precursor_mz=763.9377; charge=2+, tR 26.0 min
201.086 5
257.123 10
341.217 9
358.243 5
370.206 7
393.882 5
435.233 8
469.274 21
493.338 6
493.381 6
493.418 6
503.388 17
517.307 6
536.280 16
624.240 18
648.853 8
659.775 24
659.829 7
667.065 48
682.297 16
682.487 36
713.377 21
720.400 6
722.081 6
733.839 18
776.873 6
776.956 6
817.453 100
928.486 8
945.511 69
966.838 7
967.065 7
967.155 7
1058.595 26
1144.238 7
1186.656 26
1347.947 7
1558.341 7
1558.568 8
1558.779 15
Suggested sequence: IVQQIQPALTPYR (confidence 99%)
Formula: C70H115N19O19
Theoretical neutral mass: 1525.8617 Da
Mass error: -0.5 ppm
Share of listed intensity explained: 49%
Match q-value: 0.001
Observed mass: 1525.861 Da
Matched peaks:
201.086 5 n/a
257.123 10 QQ internal
341.217 9 b_3
358.243 5 n/a
370.206 7 QQI internal
393.882 5 n/a
435.233 8 y_3
469.274 21 b_4
493.338 6 n/a
493.381 6 n/a
493.418 6 n/a
503.388 17 n/a
517.307 6 n/a
536.280 16 y_4
624.240 18 n/a
648.853 8 y_11-H2O²⁺
659.775 24 n/a
659.829 7 n/a
667.065 48 n/a
682.297 16 n/a
682.487 36 n/a
713.377 21 n/a
720.400 6 y_6
722.081 6 n/a
733.839 18 n/a
776.873 6 n/a
776.956 6 n/a
817.453 100 y_7
928.486 8 y_8-NH3
945.511 69 y_8
966.838 7 n/a
967.065 7 n/a
967.155 7 n/a
1058.595 26 y_9
1144.238 7 n/a
1186.656 26 y_10
1347.947 7 n/a
1558.341 7 n/a
1558.568 8 n/a
1558.779 15 n/a

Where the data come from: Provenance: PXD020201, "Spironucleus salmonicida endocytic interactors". The material is from Spironucleus salmonicida. Digestion was done with trypsin. The measurements were made on Orbitrap Fusion Lumos.